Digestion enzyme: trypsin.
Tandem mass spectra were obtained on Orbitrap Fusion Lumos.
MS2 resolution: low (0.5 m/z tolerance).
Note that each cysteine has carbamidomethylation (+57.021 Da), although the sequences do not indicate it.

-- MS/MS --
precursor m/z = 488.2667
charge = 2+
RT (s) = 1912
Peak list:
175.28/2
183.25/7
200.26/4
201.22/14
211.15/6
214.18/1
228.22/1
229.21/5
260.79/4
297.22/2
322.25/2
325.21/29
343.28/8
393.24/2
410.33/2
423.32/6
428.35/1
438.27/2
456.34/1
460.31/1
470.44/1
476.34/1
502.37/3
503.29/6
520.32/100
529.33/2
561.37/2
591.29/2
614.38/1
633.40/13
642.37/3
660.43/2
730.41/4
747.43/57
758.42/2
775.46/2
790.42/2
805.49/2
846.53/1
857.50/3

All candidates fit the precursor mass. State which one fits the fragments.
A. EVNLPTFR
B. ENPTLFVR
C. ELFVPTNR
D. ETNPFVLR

Best fit: A
b and y ions with a match: 11 for A, 3 for B, 3 for C and 3 for D.

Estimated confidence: 99%
Fragment annotation:
322.25: y2
423.32: y3
520.32: y4
260.79: y4²⁺
633.40: y5
747.43: y6
229.21: b2
343.28: b3
456.34: b4
502.37: y4-H2O
503.29: y4-NH3
730.41: y6-NH3
211.15: b2-H2O
325.21: b3-H2O
438.27: b4-H2O
201.22: a2